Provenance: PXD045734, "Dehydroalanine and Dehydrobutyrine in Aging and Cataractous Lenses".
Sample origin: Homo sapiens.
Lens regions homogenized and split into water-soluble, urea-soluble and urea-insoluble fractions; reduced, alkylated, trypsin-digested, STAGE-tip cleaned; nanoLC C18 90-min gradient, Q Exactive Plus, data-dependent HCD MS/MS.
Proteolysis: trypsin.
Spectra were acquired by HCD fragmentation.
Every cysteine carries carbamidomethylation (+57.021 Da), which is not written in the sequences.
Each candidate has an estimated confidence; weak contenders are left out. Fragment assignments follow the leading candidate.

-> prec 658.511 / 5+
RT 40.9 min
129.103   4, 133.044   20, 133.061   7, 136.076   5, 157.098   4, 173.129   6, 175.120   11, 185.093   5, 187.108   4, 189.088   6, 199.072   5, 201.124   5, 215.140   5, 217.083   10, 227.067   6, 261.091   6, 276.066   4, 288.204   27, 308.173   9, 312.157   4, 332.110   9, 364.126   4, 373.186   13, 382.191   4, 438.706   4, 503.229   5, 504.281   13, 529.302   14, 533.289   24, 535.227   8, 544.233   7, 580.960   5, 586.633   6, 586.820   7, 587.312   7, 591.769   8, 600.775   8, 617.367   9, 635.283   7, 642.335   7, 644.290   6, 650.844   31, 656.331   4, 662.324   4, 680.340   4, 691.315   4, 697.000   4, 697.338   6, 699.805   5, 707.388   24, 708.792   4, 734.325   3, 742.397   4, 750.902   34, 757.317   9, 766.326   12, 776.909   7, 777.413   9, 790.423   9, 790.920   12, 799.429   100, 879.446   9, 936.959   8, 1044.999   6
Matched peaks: y13++ 799.429, y12++ 750.902, y10++ 650.844, y2+ 288.204, y11++ 707.388, y13+++ 533.289, Imm-C(cam) 133.044, y8++ 529.302, y4+ 504.281, y13-NH3++ 790.920, b13++ 766.326, y1+ 175.120, a2+ 217.083, y13-H2O++ 790.423, y5+ 617.367, int SED 332.110, b13-H2O++ 757.317, y14++ 879.446, y15++ 936.959, b10++ 600.775, b9-H2O++ 535.227, b10-H2O++ 591.769, y10-NH3++ 642.335, b11-H2O++ 635.283, y9++ 586.820, b9++ 544.233, int LS-CO 173.129, b11++ 644.290, y14+++ 586.633, b2-H2O+ 227.067, y17+++ 13C 697.338, y17++ 1044.999, int PS 185.093, int LS 201.124, b12-H2O++ 699.805, b6-H2O+ 662.324, b6+ 680.340, int PS-CO 157.098, b3-H2O+ 364.126, y12-NH3++ 742.397, int DC 276.066, y17+++ 697.000
Match: EDHKGLMM(ox)ELSEDCPSIQDRFHLSEIR 0.60; alternatively EDHKGLM(ox)MELSEDCPSIQDRFHLSEIR 0.35
The fragments leave the site open.
Source protein: Gamma-crystallin C (CRYGC, P07315)
Residues: 96-122
Species: Homo sapiens
Neutral mass: 3287.519 Da